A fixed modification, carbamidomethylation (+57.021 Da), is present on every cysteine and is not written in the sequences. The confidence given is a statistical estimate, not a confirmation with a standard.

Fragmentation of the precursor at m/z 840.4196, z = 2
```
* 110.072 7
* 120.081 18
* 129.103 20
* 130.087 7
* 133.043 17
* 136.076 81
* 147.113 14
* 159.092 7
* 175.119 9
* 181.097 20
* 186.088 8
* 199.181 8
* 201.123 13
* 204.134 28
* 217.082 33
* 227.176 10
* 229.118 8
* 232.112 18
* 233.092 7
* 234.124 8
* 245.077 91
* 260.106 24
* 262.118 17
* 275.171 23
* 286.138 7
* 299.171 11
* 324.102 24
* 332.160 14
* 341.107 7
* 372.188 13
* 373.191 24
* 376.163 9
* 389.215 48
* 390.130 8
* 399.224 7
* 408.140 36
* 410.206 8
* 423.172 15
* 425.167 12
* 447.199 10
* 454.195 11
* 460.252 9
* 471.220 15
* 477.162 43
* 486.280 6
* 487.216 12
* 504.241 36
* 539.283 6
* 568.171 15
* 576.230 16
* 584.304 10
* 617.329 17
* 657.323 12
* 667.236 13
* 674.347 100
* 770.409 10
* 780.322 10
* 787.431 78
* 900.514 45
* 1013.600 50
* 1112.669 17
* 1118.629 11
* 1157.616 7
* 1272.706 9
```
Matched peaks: y1-H2O at 129.103; y1-NH3 at 130.087; imm. C(cam) at 133.043; imm. Y at 136.076; y1 at 147.113; internal NA at 186.088; internal LI-CO at 199.181; internal LD-CO at 201.123; y2 at 204.134; a2 at 217.082; internal LI at 227.176; internal LD at 229.118; internal CV-CO at 232.112; b2 at 245.077; internal CV at 260.106; y3 at 275.171; internal GLD at 286.138; internal YC at 324.102; y4-NH3 at 372.188; internal CVL at 373.191; y4 at 389.215; b3-H2O at 390.130; internal LGLD at 399.224; b3 at 408.140; internal YCV at 423.172; y5-NH3 at 487.216; y5 at 504.241; b4 at 568.171; y6 at 617.329; y7-NH3 at 657.323; b5 at 667.236; y7 at 674.347; y8-NH3 at 770.409; b6 at 780.322; y8 at 787.431; y9 at 900.514; y10 at 1013.600; y11 at 1112.669; y12 at 1272.706
Top candidate: DEYCVLILGLDNAGK, probability 99%
PTMs: only the fixed ones; Theoretical neutral mass: 1678.8236 Da; Backbone bonds with an ion: 13 of 14; Source protein: ADP-ribosylation factor-related protein 1 (LOC118267057, A0A2H1WD19); Organism: Spodoptera frugiperda

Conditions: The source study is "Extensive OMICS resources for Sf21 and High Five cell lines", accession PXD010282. Species in the dataset: Spodoptera frugiperda and Trichoplusia ni. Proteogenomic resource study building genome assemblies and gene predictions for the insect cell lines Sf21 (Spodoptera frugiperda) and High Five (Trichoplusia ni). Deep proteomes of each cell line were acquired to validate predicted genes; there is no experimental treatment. Sample details: strain: Sf21; material: cells; extract: tryptic peptides, high pH reversed-phase prefractionated; method: MaxQuant Andromeda peak list, HCD FTMS. Digest: trypsin. Processing: isotope clusters collapsed and converted to charge 1; other peaks left as measured.